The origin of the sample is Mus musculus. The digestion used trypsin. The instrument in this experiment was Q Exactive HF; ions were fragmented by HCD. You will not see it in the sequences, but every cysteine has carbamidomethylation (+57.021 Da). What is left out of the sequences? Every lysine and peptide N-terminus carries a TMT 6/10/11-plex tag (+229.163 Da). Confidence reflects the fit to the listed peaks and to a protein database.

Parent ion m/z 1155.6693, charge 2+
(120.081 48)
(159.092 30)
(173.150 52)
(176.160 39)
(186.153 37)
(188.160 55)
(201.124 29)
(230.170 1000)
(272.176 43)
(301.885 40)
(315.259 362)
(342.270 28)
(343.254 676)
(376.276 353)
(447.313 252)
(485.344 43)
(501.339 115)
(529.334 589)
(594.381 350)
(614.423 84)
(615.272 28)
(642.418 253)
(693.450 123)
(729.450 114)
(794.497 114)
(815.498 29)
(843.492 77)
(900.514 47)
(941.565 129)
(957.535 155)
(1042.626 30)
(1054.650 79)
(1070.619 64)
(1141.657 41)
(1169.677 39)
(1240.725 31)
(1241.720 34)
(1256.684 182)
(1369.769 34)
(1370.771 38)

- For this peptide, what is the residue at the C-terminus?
  Lysine, i.e. K.

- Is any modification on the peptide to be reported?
  Nope.

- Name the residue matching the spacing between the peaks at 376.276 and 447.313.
  A difference of 71.037 is observed; it matches alanine (A), residue mass 71.037.

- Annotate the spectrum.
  {"376.276": "y_1 +K", "447.313": "y_2 +A", "594.381": "y_3 +F", "693.450": "y_4 +V", "794.497": "y_5 +T", "941.565": "y_6 +F", "1054.650": "y_7 +I", "1169.677": "y_8 +D", "1240.725": "y_9 +A", "343.254": "b_1 +I", "529.334": "b_2 +W", "642.418": "b_3 +I", "729.450": "b_4 +S", "843.492": "b_5 +N", "900.514": "b_6 +G", "957.535": "b_7 +G", "1070.619": "b_8 +L", "1141.657": "b_9 +A", "1256.684": "b_10 +D", "1369.769": "b_11 +I", "315.259": "a_1", "501.339": "a_2", "614.423": "a_3", "815.498": "a_5", "1042.626": "a_8", "201.124": "internal-IS", "120.081": "Imm-F", "159.092": "Imm-W", "230.170": "intact tag", "1241.720": "y_9 isotope", "1370.771": "b_11 isotope"}

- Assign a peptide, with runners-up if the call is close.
  IWISNGGLADIFTVFAK (99%)

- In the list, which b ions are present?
  b1, b2, b3, b4, b5, b6, b7, b8, b9, b10 and b11.